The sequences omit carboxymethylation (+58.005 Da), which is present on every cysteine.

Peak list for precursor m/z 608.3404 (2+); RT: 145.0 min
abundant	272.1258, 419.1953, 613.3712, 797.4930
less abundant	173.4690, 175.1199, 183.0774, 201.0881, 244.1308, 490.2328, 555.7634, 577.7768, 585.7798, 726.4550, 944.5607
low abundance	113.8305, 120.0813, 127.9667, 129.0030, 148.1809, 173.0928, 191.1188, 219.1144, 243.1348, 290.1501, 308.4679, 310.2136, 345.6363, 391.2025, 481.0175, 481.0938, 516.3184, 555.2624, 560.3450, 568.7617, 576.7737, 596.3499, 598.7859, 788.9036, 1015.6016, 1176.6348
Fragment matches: 175.1199 [y1]; 516.3184 [y4]; 613.3712 [y5]; 726.4550 [y6]; 797.4930 [y7]; 944.5607 [y8]; 1015.6016 [y9]; 201.0881 [b2]; 272.1258 [b3]; 419.1953 [b4]; 490.2328 [b5]; 596.3499 [y5-NH3]; 183.0774 [b2-H2O]; 173.0928 [a2]; 244.1308 [a3]; 391.2025 [a4]; 191.1188 [internal-AF-CO]; 219.1144 [internal-AF]; 243.1348 [internal-LE]; 290.1501 [internal-AAF]; 310.2136 [internal-LPV]; 120.0813 [immonium F]
Top hit: (+27.99)-TAAFALPVLER (prob. 0.90)
Modifications: formylation on the N-terminus
Chemical formula: C56H90N14O16
Calculated monoisotopic mass: 1214.6659 Da
Intensity explained: 77%
Measured neutral mass: 1214.666 Da

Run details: The sample is from Homo sapiens. Sample conditions: material: immortalized podocytes, streptavidin pulldown; treatment: BioID bait Cdc42; genotype: wild type. Enzyme: trypsin. Instrument | Orbitrap Fusion.